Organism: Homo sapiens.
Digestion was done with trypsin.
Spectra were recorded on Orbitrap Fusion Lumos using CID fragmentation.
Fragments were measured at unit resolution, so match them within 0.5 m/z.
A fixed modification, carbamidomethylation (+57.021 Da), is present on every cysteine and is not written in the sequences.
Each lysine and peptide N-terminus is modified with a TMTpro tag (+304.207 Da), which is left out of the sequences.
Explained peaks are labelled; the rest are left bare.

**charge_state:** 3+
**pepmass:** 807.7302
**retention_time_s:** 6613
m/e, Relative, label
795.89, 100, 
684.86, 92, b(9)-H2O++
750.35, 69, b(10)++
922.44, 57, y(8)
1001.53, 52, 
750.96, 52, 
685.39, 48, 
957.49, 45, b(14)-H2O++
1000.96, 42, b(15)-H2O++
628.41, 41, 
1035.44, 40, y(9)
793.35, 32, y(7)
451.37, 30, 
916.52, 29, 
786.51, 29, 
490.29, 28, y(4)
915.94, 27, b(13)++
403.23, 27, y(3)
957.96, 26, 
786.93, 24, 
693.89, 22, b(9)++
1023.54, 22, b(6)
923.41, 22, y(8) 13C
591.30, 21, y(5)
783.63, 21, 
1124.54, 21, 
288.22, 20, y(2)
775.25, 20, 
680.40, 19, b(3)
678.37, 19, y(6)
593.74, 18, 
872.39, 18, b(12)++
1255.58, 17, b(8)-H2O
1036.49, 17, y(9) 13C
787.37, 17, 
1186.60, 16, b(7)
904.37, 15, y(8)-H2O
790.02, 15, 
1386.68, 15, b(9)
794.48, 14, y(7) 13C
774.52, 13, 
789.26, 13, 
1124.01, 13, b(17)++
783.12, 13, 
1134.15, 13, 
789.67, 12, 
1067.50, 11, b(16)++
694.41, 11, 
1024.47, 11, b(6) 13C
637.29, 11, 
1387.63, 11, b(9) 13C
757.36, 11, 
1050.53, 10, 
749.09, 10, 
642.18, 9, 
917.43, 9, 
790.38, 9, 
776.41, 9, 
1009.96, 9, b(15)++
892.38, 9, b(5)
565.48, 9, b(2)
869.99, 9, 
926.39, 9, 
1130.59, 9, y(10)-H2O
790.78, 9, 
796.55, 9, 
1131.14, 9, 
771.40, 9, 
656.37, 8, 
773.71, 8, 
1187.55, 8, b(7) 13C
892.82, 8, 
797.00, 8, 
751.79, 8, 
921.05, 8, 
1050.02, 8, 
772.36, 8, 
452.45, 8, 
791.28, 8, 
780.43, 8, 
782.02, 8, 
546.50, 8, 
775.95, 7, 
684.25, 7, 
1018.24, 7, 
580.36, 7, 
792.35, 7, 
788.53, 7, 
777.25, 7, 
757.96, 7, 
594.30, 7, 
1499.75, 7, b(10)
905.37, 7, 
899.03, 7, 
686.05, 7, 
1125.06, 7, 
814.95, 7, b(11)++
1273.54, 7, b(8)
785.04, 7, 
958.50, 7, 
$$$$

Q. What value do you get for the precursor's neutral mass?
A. Using (m/z − 1.00728) × 3, the mass is 2420.169 Da.

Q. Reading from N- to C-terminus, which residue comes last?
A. Arginine, symbol R.

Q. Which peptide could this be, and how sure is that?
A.
  FLDPDMYSLLEDSTSDLR | 99%

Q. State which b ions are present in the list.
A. b2, b3, b5, b6, b7, b8, b9, b10, b11, b12, b13, b15, b16 and b17.

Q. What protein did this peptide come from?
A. GPN-loop GTPase 3 (GPN3, Q9UHW5), residues 190 to 207.

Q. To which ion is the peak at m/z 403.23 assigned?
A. What appears at m/z 403.23 is y(3), namely the last 3 residues (DLR), charge 1+.

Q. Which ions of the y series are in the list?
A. y2, y3, y4, y5, y6, y7, y8 and y9.